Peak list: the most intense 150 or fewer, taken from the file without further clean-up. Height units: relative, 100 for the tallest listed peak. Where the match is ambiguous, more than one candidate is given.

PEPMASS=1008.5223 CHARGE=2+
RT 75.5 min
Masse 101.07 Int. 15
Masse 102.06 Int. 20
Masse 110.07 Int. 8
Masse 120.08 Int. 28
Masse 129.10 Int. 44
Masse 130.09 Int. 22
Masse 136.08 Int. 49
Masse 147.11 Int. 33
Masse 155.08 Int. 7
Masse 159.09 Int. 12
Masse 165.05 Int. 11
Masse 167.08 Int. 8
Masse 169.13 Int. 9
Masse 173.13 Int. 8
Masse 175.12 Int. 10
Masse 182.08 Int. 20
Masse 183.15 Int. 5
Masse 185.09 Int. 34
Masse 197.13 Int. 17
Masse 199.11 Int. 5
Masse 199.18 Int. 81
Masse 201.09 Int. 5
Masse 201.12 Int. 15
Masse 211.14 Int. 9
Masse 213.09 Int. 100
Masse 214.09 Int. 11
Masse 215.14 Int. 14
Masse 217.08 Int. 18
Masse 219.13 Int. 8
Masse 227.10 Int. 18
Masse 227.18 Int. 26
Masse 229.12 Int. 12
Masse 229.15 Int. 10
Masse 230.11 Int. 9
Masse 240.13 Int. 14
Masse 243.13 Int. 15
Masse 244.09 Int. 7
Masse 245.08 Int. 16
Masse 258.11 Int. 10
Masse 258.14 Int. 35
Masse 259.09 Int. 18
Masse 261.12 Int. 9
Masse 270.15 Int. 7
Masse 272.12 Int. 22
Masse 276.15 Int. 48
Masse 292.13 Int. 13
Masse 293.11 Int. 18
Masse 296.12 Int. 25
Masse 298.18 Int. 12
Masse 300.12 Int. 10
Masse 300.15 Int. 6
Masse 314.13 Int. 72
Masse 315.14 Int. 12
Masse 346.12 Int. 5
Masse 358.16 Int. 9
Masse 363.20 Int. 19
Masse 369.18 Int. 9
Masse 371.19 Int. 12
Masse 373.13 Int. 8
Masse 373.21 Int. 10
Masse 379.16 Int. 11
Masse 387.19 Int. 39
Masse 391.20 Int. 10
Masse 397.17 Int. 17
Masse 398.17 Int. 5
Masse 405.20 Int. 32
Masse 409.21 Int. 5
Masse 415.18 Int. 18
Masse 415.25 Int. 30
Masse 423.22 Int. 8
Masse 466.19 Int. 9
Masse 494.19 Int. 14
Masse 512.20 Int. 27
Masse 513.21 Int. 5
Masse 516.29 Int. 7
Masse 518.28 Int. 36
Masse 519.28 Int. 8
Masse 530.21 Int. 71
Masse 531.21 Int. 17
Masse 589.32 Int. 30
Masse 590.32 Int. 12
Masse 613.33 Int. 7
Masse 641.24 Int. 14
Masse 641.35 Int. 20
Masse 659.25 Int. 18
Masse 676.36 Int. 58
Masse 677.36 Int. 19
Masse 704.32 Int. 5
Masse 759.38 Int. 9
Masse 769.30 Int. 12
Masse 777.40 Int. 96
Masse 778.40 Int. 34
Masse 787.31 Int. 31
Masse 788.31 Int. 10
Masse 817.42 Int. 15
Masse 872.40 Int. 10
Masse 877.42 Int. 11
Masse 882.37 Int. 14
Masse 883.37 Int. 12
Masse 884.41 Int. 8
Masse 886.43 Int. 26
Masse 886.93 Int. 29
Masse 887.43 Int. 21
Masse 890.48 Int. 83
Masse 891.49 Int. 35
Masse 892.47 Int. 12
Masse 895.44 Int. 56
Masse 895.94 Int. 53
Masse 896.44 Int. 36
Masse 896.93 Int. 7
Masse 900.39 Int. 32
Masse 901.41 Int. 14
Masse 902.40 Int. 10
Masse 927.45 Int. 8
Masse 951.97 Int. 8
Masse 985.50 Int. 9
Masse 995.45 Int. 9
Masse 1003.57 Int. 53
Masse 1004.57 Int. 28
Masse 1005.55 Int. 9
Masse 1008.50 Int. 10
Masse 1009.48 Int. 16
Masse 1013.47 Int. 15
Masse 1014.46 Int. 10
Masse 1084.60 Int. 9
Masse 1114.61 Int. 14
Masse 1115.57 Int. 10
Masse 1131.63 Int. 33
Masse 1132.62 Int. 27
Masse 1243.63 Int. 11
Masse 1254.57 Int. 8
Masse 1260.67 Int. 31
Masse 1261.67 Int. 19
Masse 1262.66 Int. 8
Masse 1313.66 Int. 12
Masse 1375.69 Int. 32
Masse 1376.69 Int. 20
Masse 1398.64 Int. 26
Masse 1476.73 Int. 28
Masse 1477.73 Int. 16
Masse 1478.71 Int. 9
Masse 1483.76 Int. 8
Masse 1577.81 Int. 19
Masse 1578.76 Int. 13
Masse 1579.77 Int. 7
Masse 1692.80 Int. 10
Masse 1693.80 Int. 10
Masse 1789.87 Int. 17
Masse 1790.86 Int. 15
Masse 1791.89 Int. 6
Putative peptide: LLPDTTDEQLLTSALEEK
P(correct): 99%
Other candidates: n/a
Precursor mass error: -0.5 ppm
Intensity explained: 69%
Bonds covered: 17 of 17
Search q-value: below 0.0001
Protein match: 205 kDa microtubule-associated protein (Map205, P23226)
Location: 716-733
Organism: Drosophila melanogaster
Fragment matches: imm(Q) 101.07 | imm(E) 102.06 | y1-H2O 129.10 | y1-NH3 130.09 | y1 147.11 | int LP-CO 183.15 | int PD-CO 185.09 | int LT-H2O 197.13 | a2 199.18 | int LP 211.14 | int PD 213.09 | int PD M+1 214.09 | int LT 215.14 | int DT 217.08 | b2 227.18 | int EQ-CO 230.11 | int LE 243.13 | int DE 245.08 | int EQ 258.11 | y2-H2O 258.14 | int EE 259.09 | y2 276.15 | int PDT-H2O 296.12 | int PDT 314.13 | int PDT M+1 315.14 | int TDE 346.12 | int EQL 371.19 | int DEQ 373.13 | int LTSA 373.21 | y3-H2O 387.19 | y3 405.20 | int PDTT 415.18 | int LLTS 415.25 | y4 518.28 | y4 M+1 519.28 | int PDTTD 530.21 | int PDTTD M+1 531.21 | y5 589.32 | y5 M+1 590.32 | b6 641.35 | int PDTTDE 659.25 | y6 676.36 | y6 M+1 677.36 | y7-H2O 759.38 | y7 777.40 | y7 M+1 778.40 | y16-H2O++ 886.43 | y16-H2O++ M+1 886.93 | y16-H2O++ M+2 887.43 | y8 890.48 | y8 M+1 891.49 | y16++ 895.44 | y16++ M+1 895.94 | y16++ M+2 896.44 | y17++ 951.97 | b9-H2O 995.45 | y9 1003.57 | y9 M+1 1004.57 | b9 1013.47 | y10-NH3 1114.61 | y10 1131.63 | y10 M+1 1132.62 | y11-NH3 1243.63 | y11 1260.67 | y11 M+1 1261.67 | y12 1375.69 | y12 M+1 1376.69 | y13 1476.73 | y13 M+1 1477.73 | y14 1577.81 | y15 1692.80 | y15 M+1 1693.80 | y16 1789.87 | y16 M+1 1790.86

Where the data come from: The sample analysed here came from Drosophila melanogaster. The peptides come from proteins digested with trypsin. Instrument: Q Exactive (fragmentation by HCD).